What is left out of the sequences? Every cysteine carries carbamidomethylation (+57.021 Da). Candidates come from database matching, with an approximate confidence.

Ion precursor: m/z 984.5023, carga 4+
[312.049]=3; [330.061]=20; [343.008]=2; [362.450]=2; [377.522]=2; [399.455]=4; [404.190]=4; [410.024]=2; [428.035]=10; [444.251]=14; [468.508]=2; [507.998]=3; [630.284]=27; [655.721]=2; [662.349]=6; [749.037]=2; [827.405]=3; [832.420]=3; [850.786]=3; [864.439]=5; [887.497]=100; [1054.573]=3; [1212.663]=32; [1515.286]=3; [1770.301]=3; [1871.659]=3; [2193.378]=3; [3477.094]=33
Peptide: HSKPTQANPQGGISNQEAPIHVSNVMPLDPKTGEVTR [60%]
Annotation: y8 (887.497), y11 (1212.663), y8^2 (444.251), y6 (662.349), b8 (864.439)

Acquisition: Proteolysis: trypsin.